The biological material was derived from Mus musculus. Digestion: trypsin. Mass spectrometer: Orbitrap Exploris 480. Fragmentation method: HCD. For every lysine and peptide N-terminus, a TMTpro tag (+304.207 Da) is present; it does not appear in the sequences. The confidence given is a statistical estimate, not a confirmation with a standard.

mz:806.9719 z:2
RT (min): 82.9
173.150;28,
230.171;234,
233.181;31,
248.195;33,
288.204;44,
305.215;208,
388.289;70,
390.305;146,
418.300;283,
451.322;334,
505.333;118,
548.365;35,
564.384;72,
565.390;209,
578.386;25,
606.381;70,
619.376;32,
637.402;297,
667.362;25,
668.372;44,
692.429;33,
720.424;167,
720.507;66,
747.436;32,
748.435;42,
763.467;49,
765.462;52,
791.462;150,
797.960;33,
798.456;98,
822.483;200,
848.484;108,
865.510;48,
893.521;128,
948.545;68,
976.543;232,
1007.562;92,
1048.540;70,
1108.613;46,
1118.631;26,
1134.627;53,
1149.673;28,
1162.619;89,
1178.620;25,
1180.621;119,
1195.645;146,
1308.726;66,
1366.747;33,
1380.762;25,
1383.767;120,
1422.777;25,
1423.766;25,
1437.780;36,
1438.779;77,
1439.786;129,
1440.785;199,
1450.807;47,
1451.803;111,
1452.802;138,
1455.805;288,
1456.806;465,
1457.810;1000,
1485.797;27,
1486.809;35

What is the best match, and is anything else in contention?
LSTNAGQWK
Assignment confidence: very strong, 99%

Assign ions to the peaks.
305.215 cleaved tag; 390.305 a1; 418.300 b1; 451.322 y1; 505.333 b2; 578.386 a3; 606.381 b3; 637.402 y2; 692.429 a4; 720.424 b4; 748.435 y3-NH3; 763.467 a5; 765.462 y3; 791.462 b5; 797.960 prec-H2O++; 798.456 prec-NH3++; 822.483 y4; 848.484 b6; 893.521 y5; 948.545 a7; 976.543 b7; 1007.562 y6; 1108.613 y7; 1134.627 a8; 1162.619 b8; 1178.620 y8-NH3; 1195.645 y8

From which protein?
Armadillo-like helical domain-containing protein 3 (Armh3, Q6PD19), residues 572 to 580.

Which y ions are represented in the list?
y1, y2, y3, y4, y5, y6, y7 and y8.

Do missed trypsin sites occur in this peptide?
Missed cleavages: none.